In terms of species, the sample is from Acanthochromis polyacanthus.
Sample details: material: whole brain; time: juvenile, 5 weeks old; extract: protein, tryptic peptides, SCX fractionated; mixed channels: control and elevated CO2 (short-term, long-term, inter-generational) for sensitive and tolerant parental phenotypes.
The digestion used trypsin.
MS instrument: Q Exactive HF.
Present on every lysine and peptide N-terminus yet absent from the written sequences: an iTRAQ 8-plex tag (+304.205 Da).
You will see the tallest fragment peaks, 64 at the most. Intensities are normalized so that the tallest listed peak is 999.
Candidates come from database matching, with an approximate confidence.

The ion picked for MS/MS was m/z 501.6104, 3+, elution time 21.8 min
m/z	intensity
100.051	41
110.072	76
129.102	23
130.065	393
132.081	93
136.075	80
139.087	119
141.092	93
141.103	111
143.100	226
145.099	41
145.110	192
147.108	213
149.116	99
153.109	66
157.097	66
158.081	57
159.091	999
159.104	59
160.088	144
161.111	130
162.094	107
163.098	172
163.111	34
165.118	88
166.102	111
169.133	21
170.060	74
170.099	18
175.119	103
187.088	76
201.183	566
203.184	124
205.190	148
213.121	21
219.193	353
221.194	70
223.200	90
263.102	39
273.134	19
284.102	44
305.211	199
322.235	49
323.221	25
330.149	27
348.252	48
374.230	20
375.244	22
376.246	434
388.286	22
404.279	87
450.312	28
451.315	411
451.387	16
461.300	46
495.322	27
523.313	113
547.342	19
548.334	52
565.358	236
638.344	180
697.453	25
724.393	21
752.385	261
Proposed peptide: AFDNWNK (very high)
PTMs: only the fixed ones
Calculated monoisotopic mass: 1501.8139 Da
Bond coverage: 6 of 6
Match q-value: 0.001
Species: Acanthochromis polyacanthus
Annotated peaks:
ion	m/z
imm(W)	159.091
tag ion	305.211
a1	348.252
b1	376.246
y1	451.315
a2	495.322
b2	523.313
y2-17	548.334
y2	565.358
b3	638.344
a4	724.393
b4	752.385